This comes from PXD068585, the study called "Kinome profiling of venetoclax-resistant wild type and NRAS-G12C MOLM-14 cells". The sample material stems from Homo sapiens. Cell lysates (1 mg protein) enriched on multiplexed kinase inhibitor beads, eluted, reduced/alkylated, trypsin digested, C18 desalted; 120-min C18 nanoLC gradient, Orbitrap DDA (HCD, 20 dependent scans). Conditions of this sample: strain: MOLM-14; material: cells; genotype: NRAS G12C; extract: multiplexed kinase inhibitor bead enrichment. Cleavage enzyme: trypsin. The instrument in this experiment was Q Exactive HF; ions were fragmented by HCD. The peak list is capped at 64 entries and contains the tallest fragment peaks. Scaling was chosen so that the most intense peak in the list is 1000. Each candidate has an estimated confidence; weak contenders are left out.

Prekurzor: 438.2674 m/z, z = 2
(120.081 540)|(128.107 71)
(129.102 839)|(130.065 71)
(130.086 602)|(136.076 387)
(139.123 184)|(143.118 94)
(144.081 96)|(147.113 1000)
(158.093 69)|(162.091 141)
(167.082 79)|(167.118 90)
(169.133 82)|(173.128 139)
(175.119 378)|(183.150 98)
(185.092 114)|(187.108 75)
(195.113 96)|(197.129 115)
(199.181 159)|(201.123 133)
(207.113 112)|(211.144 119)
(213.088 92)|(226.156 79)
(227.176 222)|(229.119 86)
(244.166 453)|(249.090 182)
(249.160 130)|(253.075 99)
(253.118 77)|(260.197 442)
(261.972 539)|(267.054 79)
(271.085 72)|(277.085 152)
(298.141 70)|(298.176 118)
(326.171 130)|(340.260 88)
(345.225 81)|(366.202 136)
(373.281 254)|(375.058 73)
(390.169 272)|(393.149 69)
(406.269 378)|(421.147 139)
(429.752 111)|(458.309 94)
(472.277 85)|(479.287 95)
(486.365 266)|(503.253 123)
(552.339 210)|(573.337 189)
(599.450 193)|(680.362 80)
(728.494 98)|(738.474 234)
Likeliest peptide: M[Oxidation]ELIILK (99%)
Mods: oxidation on M1
Calculated mass: 874.5198 Da
Precursor mass error: +0.5 ppm
Explained intensity: 45%
Bonds covered: 6 of 6
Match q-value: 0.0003
Species: Homo sapiens
Measured neutral mass: 874.520 Da
Ions assigned:
y1+	147.11
y1-H2O+	129.10
y1-NH3+	130.09
y2+	260.20
precursor-CH4SO++	406.27
b3+	390.17
y4+	486.37
y3+	373.28
b5-CH4SO+	552.34
y5+	599.45
a2+	249.09
b2+	277.09
b3-CH4SO+	326.17
b4+	503.25
precursor-NH3++	429.75
y6+	728.49
b2-CH4SO+	213.09
internal LII	340.26